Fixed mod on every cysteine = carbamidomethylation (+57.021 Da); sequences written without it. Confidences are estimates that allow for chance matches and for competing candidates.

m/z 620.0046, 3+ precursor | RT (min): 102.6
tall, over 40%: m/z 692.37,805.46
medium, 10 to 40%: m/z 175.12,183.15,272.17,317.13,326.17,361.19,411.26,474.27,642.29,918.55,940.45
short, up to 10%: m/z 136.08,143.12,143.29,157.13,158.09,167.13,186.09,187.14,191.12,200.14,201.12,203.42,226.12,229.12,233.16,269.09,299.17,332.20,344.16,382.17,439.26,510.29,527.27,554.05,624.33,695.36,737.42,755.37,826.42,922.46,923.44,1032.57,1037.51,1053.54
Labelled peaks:
158.09,y(1)-NH3
175.12,y(1)
186.09,internal-GQ
201.12,internal-ID-CO
229.12,internal-ID
299.17,internal-IAN
317.13,b(3)
326.17,internal-PID
332.20,internal-IAF
344.16,y(3)-NH3
361.19,y(3)
439.26,internal-PIDI
474.27,y(4)
510.29,internal-PIDIA
527.27,b(5)
624.33,internal-PIDIAN
642.29,b(6)
692.37,y(6)
755.37,b(7)
805.46,y(7)
826.42,b(8)
918.55,y(8)
923.44,b(9)-NH3
940.45,b(9)
1032.57,y(9)
1053.54,b(10)
Likeliest peptide: MGQPIDIANIIAFLADR [0.99]
Modifications: none
Formula: C83H136N22O24S
Matched intensity: 76%
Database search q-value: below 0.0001
Neutral mass: 1856.992 Da

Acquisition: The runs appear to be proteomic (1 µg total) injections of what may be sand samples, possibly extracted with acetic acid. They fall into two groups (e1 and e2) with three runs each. Digestion was done with trypsin. Fragmentation mode: HCD.